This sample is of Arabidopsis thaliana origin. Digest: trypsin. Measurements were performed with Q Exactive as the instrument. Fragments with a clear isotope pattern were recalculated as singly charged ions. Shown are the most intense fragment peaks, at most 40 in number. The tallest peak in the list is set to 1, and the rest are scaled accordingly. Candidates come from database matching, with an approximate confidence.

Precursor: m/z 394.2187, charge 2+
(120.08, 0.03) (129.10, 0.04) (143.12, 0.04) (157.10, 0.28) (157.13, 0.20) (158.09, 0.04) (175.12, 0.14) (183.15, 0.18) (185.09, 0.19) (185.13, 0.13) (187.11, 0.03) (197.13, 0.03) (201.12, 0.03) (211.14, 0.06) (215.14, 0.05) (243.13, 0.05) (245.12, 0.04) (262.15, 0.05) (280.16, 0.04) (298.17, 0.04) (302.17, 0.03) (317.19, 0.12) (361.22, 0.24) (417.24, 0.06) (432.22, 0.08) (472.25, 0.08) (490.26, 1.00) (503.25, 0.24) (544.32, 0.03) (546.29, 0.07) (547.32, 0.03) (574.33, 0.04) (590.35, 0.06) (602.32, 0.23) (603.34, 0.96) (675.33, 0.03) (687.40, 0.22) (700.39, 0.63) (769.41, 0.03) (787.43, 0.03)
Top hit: SPIEVSR, probability 99%
Modified residues: none
Molecular formula: C33H58N10O12
Error: -0.9 ppm
Matched intensity: 70%
Peak annotations: 175.12 is y1; 262.15 is y2; 361.22 is y3; 490.26 is y4; 603.34 is y5; 302.17 is y5(2+); 700.39 is y6; 185.09 is b2; 298.17 is b3; 158.09 is y1-NH3; 245.12 is y2-NH3; 472.25 is y4-H2O; 280.16 is b3-H2O; 157.10 is a2; 787.43 is precursor; 183.15 is PI-CO internal; 187.11 is VS internal; 211.14 is PI internal; 215.14 is IE-CO internal; 243.13 is IE internal